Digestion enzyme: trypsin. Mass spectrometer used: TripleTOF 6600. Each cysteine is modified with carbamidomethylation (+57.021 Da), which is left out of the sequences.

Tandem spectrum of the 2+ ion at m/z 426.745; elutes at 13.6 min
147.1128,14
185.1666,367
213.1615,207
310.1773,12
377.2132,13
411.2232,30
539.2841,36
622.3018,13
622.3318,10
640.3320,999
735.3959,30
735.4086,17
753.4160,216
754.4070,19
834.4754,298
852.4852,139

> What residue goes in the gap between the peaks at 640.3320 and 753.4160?
It works out to 113.0840, which fits leucine or isoleucine (L/I) (residue mass 113.0841).

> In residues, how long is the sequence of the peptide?
The peptide has 7 residues.

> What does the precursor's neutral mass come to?
With 1.00728 as the proton mass, (m/z − 1.00728) × 2 = 851.475 Da.

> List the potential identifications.
VLTQTYK (confidence 99%)

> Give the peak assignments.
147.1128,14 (y1)
185.1666,367 (a2)
213.1615,207 (b2)
310.1773,12 (y2)
377.2132,13 (y6++)
411.2232,30 (y3)
539.2841,36 (y4)
622.3018,13 (?)
622.3318,10 (?)
640.3320,999 (y5)
735.3959,30 (?)
735.4086,17 (y6-H2O)
753.4160,216 (y6)
754.4070,19 (?)
834.4754,298 (?)
852.4852,139 (precursor)

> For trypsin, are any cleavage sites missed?
No missed cleavages.

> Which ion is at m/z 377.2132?
m/z 377.2132: y6++, the last 6 residues (LTQTYK), charge 2+.

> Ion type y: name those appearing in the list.
y1, y2, y3, y4, y5 and y6.